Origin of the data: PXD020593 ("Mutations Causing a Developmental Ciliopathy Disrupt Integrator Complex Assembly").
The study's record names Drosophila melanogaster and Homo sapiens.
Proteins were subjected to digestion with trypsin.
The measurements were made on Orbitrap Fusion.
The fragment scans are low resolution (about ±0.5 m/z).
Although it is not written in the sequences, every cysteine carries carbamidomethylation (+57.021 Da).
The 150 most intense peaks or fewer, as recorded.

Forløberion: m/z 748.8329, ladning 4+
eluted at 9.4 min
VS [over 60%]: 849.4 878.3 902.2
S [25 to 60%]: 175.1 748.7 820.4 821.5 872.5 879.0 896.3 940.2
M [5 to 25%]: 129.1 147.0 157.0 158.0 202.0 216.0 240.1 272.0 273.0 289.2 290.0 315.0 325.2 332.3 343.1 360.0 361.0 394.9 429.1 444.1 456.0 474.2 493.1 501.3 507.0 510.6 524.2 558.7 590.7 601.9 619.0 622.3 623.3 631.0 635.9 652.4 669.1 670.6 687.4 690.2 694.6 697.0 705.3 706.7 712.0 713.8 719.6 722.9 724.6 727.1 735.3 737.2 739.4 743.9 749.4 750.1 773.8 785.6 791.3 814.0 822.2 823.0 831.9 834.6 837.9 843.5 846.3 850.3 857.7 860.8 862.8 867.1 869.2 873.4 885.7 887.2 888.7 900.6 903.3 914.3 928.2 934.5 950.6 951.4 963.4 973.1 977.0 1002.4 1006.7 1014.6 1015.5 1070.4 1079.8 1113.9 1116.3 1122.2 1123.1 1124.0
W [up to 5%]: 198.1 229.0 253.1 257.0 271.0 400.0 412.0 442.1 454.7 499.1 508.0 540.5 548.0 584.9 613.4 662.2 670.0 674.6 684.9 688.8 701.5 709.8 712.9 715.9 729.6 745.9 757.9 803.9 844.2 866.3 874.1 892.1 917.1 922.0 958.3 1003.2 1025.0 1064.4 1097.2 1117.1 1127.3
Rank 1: SSNASSSQSQEEKPTSQLNN[Deamidated]HQDASSSR (prob. 70%); or SSNASSSQSQEEKPTSQLN[Deamidated]NHQDASSSR (prob. 25%)
Protein: CIN85 and CD2AP related, isoform J (cindr, A0A0B4KI34); Residues: 861-888; Organism: Drosophila melanogaster; Measured neutral mass: 2991.302 Da
Fragment assignments (best match): 147.0 = a2, 158.0 = y1-NH3 or b2-NH3, 175.1 = y1 or b2, 289.2 = b3, 343.1 = b4-NH3, 360.0 = b4, 429.1 = b5-H2O, 558.7 = y10++, 622.3 = y6, 623.3 = y6 13C, 722.9 = y13++, 724.6 = b14++, 820.4 = y22+++, 849.4 = y23+++, 878.3 = y24+++, 887.2 = y8, 902.2 = y25+++, 940.2 = y26+++ or b27+++, 950.6 = y17++, 1002.4 = y9, 1003.2 = y9 13C, 1122.2 = b21++